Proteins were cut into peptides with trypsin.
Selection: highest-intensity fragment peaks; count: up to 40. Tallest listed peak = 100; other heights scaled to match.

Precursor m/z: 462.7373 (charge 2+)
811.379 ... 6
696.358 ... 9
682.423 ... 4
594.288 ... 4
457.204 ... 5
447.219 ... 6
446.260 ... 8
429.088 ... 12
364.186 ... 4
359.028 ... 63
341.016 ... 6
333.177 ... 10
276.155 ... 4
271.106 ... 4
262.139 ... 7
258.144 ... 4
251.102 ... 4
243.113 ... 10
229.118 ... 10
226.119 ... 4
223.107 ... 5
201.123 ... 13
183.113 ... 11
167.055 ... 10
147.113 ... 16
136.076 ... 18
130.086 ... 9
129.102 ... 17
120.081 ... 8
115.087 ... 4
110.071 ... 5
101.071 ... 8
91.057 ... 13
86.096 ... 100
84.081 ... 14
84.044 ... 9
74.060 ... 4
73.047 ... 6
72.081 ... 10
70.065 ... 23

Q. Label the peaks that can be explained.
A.
147.113	y1 +K
262.139	y2 +D
333.177	y3 +A
446.260	y4 +L
696.358	y6 +SY
811.379	y7 +D
229.118	b2 +LD
129.102	y1-H2O
130.086	y1-NH3
201.123	a2
223.107	int. SY-CO
251.102	int. SY
364.186	int. SYL
84.081	K-NH3 immonium
86.096	L/I immonium
136.076	Y immonium

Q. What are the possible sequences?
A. LDSYLADK, confident

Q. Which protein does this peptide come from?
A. Peptidase (AA977_02435, A0A1A9HDN1, Helicobacter pylori), residues 43 to 50 (shared; other genes: 39).

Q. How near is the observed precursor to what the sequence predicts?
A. Against the calculated m/z of 462.7373, the error is 0.0 ppm.